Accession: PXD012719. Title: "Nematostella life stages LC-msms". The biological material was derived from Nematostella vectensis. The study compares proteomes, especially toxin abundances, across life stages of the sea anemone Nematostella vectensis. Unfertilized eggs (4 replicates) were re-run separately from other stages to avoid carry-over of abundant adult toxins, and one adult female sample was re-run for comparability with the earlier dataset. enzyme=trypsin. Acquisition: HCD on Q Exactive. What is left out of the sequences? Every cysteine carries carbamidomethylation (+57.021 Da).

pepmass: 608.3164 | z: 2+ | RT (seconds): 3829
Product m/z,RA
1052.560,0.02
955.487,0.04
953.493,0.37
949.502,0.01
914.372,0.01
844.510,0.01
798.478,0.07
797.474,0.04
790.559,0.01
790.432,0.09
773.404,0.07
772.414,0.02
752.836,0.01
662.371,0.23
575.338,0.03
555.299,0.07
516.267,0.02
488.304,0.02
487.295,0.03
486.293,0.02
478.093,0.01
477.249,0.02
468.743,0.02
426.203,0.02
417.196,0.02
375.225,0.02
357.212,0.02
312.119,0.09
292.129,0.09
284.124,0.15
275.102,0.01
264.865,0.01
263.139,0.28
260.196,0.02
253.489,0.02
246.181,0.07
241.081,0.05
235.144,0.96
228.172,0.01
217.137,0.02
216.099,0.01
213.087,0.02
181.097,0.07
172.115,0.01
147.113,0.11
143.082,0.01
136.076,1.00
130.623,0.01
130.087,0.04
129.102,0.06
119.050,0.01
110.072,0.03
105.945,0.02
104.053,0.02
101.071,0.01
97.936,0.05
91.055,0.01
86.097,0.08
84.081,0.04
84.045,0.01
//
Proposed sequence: YVYQSSLEVK (99%)
Mods: none
Formula: C56H86N12O18
Theoretical neutral mass: 1214.6183 Da
Neutral mass: 1214.618 Da
Residues the ladder does not order: none
Annotated peaks:
84.05	immonium E-H2O
84.08	immonium K-NH3
86.10	immonium L/I
101.07	immonium Q
129.10	y1-H2O
130.09	y1-NH3
136.08	immonium Y
147.11	y1
216.10	int QS
228.17	y2-H2O
235.14	a2
246.18	y2
263.14	b2
292.13	int YQ
357.21	y3-H2O
375.23	y3
417.20	int SSLE
426.20	b3
477.25	y8^2
488.30	y4
575.34	y5
662.37	y6
772.41	y7-H2O
773.40	y7-NH3
790.43	y7
953.49	y8
1052.56	y9